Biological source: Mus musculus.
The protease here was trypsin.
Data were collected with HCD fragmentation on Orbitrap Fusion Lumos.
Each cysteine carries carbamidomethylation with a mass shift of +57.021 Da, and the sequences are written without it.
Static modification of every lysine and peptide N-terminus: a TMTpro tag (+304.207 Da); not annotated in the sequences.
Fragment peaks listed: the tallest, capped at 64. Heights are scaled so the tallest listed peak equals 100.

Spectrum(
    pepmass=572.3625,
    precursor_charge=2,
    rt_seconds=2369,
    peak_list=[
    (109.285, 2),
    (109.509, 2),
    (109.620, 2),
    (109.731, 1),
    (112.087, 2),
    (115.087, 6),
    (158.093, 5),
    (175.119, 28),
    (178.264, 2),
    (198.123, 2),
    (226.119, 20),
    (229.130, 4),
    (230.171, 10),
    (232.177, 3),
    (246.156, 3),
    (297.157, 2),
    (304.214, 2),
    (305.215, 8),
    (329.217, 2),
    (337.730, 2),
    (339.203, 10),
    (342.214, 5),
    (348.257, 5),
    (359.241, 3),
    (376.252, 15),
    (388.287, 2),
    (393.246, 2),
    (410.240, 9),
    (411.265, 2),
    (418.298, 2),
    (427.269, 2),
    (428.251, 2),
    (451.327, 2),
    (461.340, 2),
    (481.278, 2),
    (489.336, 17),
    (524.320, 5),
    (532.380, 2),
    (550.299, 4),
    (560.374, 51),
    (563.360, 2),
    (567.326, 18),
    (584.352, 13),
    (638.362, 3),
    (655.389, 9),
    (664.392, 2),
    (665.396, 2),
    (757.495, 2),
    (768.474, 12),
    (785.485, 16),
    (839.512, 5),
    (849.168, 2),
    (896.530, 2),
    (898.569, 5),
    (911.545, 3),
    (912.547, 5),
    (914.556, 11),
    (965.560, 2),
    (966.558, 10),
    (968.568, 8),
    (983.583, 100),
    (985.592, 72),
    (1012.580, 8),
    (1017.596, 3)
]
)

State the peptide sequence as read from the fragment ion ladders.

Precursor (2+) at m/z 572.3625: neutral mass 1142.710 Da.

y ladder, read from the C-terminal end, beginning with water plus a proton (19.018):
y1 175.119: +156.101 = R
y2 246.156: +71.037 = A
y3 359.241: +113.085 = L/I
y5 584.352: +225.111 = possibly P + Q
y6 655.389: +71.037 = A
y7 768.474: +113.085 = L/I
What is left from the last y ion to MH+: 375.24 = A with the terminal +304.21

Here is the b series, read from the N-terminus and starting from a proton (1.007):
b1 376.252: +375.245 = A with the terminal +304.21
b2 489.336: +113.084 = L/I
b3 560.374: +71.038 = A
b5 785.485: +225.111 = possibly P + Q
b6 898.569: +113.084 = L/I
Subtract the last b ion from the whole peptide (MH+, less water): 227.14 = possibly A + R, or L/I + N, or Q + V

Sequence with mass gaps: ALA[225.111]LAR. Mass does not tell L from I, so L stands for either.

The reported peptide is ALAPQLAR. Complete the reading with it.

PQ weighs 225.111, for the gap of 225.111.
The peptide's calculated mass is 1142.710 Da.

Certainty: 99%
Peak assignments:
* 112.087 = imm. R-NH3
* 158.093 = y1-NH3
* 175.119 = y1
* 229.130 = y2-NH3
* 246.156 = y2
* 297.157 = int APQ
* 305.215 = cleaved tag
* 339.203 = int PQL
* 342.214 = y3-NH3
* 348.257 = a1
* 359.241 = y3
* 376.252 = b1
* 410.240 = int LAPQ
* 461.340 = a2
* 489.336 = b2
* 532.380 = a3
* 560.374 = b3
* 563.360 = prec-H2O²⁺
* 567.326 = y5-NH3
* 584.352 = y5
* 638.362 = y6-NH3
* 655.389 = y6
* 757.495 = a5
* 768.474 = y7
* 785.485 = b5
* 898.569 = b6